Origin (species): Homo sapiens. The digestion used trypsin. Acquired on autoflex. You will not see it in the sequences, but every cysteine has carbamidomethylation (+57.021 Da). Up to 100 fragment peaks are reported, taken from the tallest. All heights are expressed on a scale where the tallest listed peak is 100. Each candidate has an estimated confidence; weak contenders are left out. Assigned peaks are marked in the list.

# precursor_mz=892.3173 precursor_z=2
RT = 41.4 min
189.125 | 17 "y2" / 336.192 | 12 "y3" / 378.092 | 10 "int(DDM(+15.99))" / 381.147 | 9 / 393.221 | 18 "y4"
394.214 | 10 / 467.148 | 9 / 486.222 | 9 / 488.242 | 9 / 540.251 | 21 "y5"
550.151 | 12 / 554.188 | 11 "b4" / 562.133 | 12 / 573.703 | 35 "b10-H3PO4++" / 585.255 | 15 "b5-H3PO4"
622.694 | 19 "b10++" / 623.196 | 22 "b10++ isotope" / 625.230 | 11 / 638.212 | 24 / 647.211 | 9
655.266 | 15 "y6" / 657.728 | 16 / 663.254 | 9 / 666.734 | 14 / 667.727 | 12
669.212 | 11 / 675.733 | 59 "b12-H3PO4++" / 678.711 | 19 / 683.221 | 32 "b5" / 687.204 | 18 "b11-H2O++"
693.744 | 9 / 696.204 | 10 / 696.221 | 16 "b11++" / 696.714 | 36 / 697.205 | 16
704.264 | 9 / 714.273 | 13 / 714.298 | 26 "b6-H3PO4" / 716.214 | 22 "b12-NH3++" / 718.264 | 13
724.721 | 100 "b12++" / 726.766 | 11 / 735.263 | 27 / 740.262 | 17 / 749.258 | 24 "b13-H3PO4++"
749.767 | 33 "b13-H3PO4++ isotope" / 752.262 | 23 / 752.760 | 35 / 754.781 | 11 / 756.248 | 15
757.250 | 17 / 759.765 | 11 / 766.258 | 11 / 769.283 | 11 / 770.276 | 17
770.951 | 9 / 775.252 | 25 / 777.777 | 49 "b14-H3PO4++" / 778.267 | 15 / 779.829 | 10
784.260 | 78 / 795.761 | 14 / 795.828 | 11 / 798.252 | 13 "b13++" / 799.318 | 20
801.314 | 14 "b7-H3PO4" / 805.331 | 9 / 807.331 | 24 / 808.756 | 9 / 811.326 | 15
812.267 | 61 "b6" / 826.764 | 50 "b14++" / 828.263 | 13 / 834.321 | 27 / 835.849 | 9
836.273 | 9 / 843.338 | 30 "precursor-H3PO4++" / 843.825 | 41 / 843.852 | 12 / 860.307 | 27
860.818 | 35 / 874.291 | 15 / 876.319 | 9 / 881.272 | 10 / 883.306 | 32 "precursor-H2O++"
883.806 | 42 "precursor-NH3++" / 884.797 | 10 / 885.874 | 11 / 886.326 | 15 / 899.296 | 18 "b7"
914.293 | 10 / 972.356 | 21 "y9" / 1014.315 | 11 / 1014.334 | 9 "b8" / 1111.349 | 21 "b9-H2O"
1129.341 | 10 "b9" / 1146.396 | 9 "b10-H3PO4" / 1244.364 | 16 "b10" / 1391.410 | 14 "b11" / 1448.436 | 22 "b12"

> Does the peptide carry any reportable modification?
Yes. Reportable: phosphorylation on S4 and oxidation on M11.

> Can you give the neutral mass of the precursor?
From (m/z − 1.00728) × 2 we get 1782.620 Da.

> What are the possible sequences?
KEES(+79.97)EESDDDM(+15.99)GFGL (high)

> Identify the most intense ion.
Peak at m/z 724.721, assigned b12++: the first 12 residues (KEESEESDDDMG), charge 2+.